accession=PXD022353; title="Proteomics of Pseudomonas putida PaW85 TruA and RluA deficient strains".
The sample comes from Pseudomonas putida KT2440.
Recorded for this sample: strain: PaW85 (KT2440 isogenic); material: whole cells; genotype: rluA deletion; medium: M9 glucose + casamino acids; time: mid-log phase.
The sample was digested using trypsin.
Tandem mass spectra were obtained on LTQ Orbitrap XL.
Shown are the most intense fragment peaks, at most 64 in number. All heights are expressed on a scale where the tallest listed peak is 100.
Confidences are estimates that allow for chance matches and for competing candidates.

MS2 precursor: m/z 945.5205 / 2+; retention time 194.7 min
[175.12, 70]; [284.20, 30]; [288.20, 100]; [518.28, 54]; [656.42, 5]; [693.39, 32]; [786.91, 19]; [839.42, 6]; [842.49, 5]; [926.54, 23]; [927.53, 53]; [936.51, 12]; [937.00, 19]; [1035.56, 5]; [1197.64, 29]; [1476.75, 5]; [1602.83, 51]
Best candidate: VAIITLEDARDIYELR
Est. probability: 0.90
Runners-up: -
Mods: none
Formula: C84H140N22O27
Bonds covered: 5 of 15
Protein's organism: Pseudomonas putida
Ion assignments: 175.12 y1; 284.20 b3; 288.20 y2; 518.28 y8++; 693.39 y5; 936.51 p-H2O++; 937.00 p-NH3++; 1035.56 y8; 1197.64 b11; 1476.75 y12-NH3; 1602.83 b14